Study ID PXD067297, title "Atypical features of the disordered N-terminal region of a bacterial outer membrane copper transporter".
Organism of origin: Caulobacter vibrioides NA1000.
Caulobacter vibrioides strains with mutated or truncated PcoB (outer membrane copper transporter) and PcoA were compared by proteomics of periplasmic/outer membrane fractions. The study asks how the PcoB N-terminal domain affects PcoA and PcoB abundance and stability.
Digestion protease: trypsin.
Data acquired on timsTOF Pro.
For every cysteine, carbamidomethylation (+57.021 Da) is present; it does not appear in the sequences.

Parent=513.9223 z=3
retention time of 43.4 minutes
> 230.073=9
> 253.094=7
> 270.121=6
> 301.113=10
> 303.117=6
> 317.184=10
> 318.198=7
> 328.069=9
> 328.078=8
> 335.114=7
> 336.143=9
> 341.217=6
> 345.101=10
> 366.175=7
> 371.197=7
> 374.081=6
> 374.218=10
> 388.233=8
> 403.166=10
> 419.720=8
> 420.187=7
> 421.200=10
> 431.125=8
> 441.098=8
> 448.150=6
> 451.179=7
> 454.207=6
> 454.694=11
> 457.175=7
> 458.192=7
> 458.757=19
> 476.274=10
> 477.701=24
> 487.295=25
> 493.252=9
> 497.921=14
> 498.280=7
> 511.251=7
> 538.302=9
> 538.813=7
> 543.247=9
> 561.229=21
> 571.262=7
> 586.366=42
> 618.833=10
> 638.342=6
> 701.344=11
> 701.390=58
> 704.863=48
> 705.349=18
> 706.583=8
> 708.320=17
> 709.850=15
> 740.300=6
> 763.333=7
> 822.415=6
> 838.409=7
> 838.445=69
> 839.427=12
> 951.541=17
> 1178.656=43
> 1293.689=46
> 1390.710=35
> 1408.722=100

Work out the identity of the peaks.
y4 = 388.233; y5 +V = 487.295; y6 +V = 586.366; y7 +D = 701.390; y8 +H = 838.445; y9 +L = 951.541; y9(2+) = 476.274; y11 +NL = 1178.656; y12 +D = 1293.689; y13 +D = 1408.722; y13(2+) = 704.863; b7(2+) = 420.187; b8(2+) +D = 477.701; y4-17 = 371.197; y12-18(2+) = 638.342; y13-18 = 1390.710; internal HD = 253.094; internal NLL = 341.217; internal DDN = 345.101; internal LHD = 366.175

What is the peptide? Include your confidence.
{"MDDNLLHDVVAAAR": "very strong, 99%"}